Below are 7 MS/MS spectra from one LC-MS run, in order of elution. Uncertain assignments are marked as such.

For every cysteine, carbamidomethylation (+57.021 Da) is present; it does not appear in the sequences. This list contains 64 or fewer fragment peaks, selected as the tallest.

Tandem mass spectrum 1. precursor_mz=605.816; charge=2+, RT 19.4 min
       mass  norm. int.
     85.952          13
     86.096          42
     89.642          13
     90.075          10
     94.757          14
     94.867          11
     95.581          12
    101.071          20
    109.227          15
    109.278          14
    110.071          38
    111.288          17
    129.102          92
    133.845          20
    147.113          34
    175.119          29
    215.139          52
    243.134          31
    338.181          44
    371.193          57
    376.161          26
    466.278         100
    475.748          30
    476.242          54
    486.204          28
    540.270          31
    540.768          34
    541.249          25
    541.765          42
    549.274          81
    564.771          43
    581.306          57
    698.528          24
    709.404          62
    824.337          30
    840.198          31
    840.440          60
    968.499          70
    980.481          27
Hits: {"IEQMKDYRK": "secure"}
Calculated monoisotopic mass: 1209.6176 Da
Annotation:
imm L/I	86.10
imm Q	101.07
y1-18	129.10
y1	147.11
a2	215.14
b2	243.13
b3	371.19
y3	466.28
y7-18^2	475.75
y7-17^2	476.24
y8-18^2	540.27
y8-18^2 isotope	540.77
y8^2	549.27
y4	581.31
y5	709.40
y6	840.44
y7	968.50

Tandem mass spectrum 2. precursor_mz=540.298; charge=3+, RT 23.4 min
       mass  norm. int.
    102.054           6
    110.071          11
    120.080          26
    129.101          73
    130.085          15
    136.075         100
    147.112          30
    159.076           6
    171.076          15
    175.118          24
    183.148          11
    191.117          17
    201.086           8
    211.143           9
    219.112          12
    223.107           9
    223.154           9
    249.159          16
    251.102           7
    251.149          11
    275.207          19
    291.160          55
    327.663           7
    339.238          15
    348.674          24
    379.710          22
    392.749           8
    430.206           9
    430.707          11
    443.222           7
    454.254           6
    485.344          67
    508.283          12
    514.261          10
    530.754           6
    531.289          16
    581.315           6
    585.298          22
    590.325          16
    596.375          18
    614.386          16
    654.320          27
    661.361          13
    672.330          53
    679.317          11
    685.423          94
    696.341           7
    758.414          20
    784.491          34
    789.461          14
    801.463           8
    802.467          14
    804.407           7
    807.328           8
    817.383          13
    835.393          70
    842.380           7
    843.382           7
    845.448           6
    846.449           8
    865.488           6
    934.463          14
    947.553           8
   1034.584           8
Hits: {"KANEAASYVAEPIKK": "secure"}
Calculated monoisotopic mass: 1617.8726 Da
Annotation:
imm E	102.05
y1-18	129.10
y1-17	130.09
imm Y	136.08
y1	147.11
internal-AS	159.08
internal-PI-28	183.15
internal-EA	201.09
internal-PI	211.14
internal-SY-28	223.11
internal-SY	251.10
y2	275.21
b7-18^2	327.66
internal-PIK	339.24
y7^2	392.75
b4	443.22
y4	485.34
b5	514.26
b6	585.30
y5-18	596.38
y5	614.39
b7-18	654.32
b7	672.33
y6	685.42
y7	784.49
b8-18	817.38
b8	835.39
b9	934.46
y8	947.55
y9	1034.58

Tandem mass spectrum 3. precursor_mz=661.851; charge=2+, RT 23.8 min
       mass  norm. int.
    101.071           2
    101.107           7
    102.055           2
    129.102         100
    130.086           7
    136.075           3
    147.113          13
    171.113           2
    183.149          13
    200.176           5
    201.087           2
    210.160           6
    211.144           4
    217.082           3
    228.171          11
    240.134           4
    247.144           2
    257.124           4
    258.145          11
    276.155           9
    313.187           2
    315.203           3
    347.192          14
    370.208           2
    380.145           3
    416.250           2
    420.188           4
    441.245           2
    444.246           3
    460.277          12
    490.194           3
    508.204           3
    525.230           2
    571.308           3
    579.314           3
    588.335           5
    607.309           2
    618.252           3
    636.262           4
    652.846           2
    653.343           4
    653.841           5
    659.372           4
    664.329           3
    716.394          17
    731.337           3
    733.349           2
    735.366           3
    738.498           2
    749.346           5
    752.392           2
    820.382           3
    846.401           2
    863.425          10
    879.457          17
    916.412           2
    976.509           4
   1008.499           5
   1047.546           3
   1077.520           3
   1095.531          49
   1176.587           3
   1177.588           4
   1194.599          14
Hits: {"KVSEYGAQLAEK": "secure"}
Calculated monoisotopic mass: 1321.6878 Da
Annotation:
imm Q	101.07
a1	101.11
imm E	102.06
y1-18	129.10
y1-17	130.09
imm Y	136.08
y1	147.11
a2	200.18
internal-AE	201.09
b2-18	210.16
b2-17	211.14
internal-SE	217.08
b2	228.17
internal-GAQ	257.12
y2-18	258.15
y2	276.16
internal-AQL	313.19
b3	315.20
y3	347.19
internal-GAQL	370.21
internal-SEY	380.15
a4	416.25
internal-YGAQ	420.19
b4	444.25
y4	460.28
y5-17	571.31
a5	579.31
y5	588.34
b5	607.31
precursor-18^2	652.85
precursor-17^2	653.34
precursor-17^2 isotope	653.84
y6	659.37
b6	664.33
y7	716.39
b7	735.37
b8-17	846.40
b8	863.43
y8	879.46
b9	976.51
y9	1008.50
b10	1047.55
y10-18	1077.52
y10	1095.53
b11	1176.59
b11 isotope	1177.59
y11	1194.60

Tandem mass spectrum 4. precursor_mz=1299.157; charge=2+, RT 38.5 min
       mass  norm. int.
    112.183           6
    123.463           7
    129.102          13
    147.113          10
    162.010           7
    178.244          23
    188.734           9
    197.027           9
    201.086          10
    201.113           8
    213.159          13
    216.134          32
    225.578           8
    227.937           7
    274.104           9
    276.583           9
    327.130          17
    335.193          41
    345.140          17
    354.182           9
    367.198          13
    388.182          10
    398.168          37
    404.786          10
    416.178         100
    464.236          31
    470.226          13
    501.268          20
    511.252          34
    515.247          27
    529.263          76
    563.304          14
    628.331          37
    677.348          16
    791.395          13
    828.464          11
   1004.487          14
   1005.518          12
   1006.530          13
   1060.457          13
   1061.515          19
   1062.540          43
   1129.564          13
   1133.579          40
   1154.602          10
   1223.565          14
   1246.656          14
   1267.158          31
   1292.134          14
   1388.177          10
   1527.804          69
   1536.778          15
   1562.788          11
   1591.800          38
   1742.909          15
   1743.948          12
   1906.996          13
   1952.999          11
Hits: {"GSDAAIVFSKPM[+15.9949]TITGGGTLNVESTK": "probable"}
Calculated monoisotopic mass: 2596.3054 Da
Annotation:
y1-18	129.10
y1	147.11
y3	335.19
y4	464.24
b6	515.25
y5	563.30
y6	677.35
y10	1005.52
y10 isotope	1006.53
y11	1062.54
precursor-64^2	1267.16

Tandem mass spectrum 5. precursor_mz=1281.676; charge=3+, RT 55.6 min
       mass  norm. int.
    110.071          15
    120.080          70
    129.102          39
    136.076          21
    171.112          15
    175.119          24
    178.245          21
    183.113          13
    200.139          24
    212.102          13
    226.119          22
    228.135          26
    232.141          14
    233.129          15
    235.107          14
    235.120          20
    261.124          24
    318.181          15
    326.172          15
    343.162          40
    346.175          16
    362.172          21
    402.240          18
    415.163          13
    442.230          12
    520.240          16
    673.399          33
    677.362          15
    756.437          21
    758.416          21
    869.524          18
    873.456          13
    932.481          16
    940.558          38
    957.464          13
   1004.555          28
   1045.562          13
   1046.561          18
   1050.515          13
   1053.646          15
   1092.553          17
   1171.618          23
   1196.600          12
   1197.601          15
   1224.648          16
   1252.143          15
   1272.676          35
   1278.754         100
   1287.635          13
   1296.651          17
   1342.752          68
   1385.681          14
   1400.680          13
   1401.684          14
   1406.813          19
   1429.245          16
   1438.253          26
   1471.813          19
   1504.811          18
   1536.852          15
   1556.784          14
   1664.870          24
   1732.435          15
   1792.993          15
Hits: {"GLFPYTSAPHTDILVNLFKEEQPQIALM[+15.9949]GATVIGR": "uncertain"}
Annotation:
imm H	110.07
imm F	120.08
imm Y	136.08
b2	171.11
y1	175.12
y2	232.14
b3	318.18
internal-PYT	362.17
internal-PYTSA	520.24
y7	673.40
internal-PHTDIL	677.36
y8-64	756.44
y9-64	869.52
y10-64	940.56
y10	1004.56
y11-64	1053.65
y13-64	1278.75
y13	1342.75
b13	1400.68
b13 isotope	1401.68
y14-64	1406.81
y17-64	1792.99

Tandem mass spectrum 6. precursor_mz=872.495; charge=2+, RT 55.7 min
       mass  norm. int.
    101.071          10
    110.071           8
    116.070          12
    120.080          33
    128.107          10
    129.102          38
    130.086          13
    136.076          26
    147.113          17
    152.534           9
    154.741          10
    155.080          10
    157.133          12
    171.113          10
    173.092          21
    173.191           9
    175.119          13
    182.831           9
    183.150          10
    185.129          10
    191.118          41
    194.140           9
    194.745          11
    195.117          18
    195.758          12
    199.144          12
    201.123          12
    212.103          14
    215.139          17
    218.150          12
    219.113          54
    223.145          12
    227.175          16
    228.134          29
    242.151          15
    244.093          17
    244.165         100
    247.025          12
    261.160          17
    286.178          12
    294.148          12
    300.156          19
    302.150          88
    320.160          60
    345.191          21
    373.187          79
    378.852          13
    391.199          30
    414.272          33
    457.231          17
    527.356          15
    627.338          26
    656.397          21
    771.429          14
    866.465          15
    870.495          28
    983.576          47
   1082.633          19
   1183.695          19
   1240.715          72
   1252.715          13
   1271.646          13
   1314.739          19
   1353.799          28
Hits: {"AFTAIGTVLVDEIGLPK": "secure"}
Calculated monoisotopic mass: 1742.9818 Da
Annotation:
imm F	120.08
y1-18	129.10
y1-17	130.09
y1	147.11
internal-TA-18	155.08
internal-AI-28	157.13
internal-IG	171.11
internal-TA	173.09
internal-AI	185.13
a2	191.12
internal-TV	201.12
b2	219.11
internal-AIG	242.15
y2	244.17
internal-TAI	286.18
internal-EIG	300.16
b3-18	302.15
b3	320.16
b4-18	373.19
b4	391.20
y4	414.27
internal-LVDE	457.23
y5	527.36
y6	656.40
y7	771.43
y8	870.50
y9	983.58
y11	1183.70
y12	1240.72
y13	1353.80

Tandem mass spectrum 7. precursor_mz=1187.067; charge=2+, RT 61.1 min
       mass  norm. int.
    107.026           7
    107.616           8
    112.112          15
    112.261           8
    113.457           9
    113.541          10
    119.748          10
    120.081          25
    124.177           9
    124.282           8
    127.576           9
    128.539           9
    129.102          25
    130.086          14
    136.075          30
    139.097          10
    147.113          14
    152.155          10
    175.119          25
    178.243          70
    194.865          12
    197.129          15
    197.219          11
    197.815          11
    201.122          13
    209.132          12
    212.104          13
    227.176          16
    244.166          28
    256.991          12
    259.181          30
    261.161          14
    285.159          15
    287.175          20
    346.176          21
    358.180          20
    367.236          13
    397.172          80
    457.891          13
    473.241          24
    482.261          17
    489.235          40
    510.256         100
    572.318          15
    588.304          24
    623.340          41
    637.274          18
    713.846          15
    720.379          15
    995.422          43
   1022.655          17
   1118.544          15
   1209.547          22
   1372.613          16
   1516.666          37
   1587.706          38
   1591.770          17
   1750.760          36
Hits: {"[-17.0265]-QIGDLLYASGYTLGTAESCTGGR": "probable"}
Calculated monoisotopic mass: 2372.0954 Da
Annotation:
imm Y	136.08
y1	175.12
a2	197.13
internal-LL	227.18
b4	397.17
a5	482.26
b5	510.26
b6	623.34
y6	637.27
y10	995.42
y12	1209.55
y13	1372.61
y15	1516.67
y16	1587.71
y17	1750.76

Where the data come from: Organism of origin: Prevotella intermedia ATCC 25611 = DSM 20706. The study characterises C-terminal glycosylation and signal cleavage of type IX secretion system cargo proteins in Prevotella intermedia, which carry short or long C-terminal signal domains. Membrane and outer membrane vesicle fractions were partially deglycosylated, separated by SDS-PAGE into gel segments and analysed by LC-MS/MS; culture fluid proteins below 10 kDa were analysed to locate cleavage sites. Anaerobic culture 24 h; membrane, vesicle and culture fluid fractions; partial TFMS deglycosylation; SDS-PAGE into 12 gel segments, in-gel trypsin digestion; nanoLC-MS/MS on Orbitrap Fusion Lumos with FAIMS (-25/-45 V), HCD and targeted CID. The sample: strain: ATCC 25611; medium: brain-heart infusion and tryptic soy broth with hemin, vitamin K and cysteine; time: 24 h growth. The digesting enzyme was trypsin. Run on Orbitrap Fusion Lumos.